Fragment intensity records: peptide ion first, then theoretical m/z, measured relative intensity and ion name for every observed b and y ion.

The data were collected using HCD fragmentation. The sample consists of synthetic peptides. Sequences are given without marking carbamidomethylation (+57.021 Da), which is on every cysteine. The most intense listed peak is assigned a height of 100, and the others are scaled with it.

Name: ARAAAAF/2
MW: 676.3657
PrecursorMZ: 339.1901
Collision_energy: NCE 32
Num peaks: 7
166.086 100 y1+
228.146 11 b2+
237.123 5 y2+
299.183 8 b3+
370.220 24 b4+
441.257 77 b5+
512.294 38 b6+

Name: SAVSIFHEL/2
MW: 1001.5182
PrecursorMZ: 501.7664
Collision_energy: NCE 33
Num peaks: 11
132.102 13 y1+
159.076 85 b2+
258.145 30 b3+
329.682 5 y5++
345.177 8 b4+
398.203 100 y3+
422.732 4 y7++
545.272 52 y4+
658.356 27 y5+
745.388 99 y6+
844.456 32 y7+

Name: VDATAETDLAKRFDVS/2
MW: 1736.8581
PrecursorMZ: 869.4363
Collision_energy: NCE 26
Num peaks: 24
106.050 4 y1+
215.103 11 b2+
286.140 15 b3+
387.187 11 b4+
458.225 8 b5+
576.306 7 y10++
587.267 11 b6+
623.315 15 y5+
640.828 11 y11++
676.346 13 y12++
688.315 9 b7+
709.867 13 b13++
726.870 21 y13++
751.410 16 y6+
762.389 100 y14++
767.381 64 b14++
816.915 58 b15++
819.902 20 y15++
822.447 19 y7+
935.531 21 y8+
1050.558 16 y9+
1151.605 32 y10+
1280.648 23 y11+
1351.685 20 y12+

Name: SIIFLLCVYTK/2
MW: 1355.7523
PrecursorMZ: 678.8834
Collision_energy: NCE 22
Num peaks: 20
147.113 10 y1+
201.123 61 b2+
248.160 20 y2+
314.207 59 b3+
411.224 22 y3+
448.749 6 y7++
461.276 24 b4+
510.292 6 y4+
522.283 6 y8++
574.360 18 b5+
578.825 45 y9++
670.323 59 y5+
687.444 5 b6+
783.407 66 y6+
847.475 5 b7+
896.491 61 y7+
946.543 6 b8+
1043.559 100 y8+
1109.606 6 b9+
1156.643 43 y9+

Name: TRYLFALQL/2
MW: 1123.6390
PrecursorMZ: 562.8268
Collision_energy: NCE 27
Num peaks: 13
132.102 9 y1+
258.156 2 b2+
260.160 19 y2+
373.245 3 y3+
376.708 13 b6++
433.250 7 b7++
497.279 2 b8++
534.303 8 b4+
591.350 1 y5+
681.372 23 b5+
752.409 100 b6+
865.493 88 b7+
993.552 22 b8+

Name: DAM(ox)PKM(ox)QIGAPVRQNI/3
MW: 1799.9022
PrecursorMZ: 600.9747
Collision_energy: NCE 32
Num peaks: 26
132.102 3 y1+
187.071 12 b2+
246.145 1 y2+
334.107 28 b3+
353.649 3 b6++
363.716 59 y6++
374.203 1 y3+
399.235 3 y7++
417.678 15 b7++
474.220 3 b8++
502.731 7 b9++
530.305 8 y4+
538.249 1 b10++
559.254 3 b5+
629.373 8 y5+
685.882 2 y12++
706.290 10 b6+
726.426 100 y6+
734.409 13 y13++
778.390 1 b14++
797.463 11 y7+
807.926 2 y14++
834.348 24 b7+
854.484 78 y8+
967.568 3 y9+
1004.454 2 b9+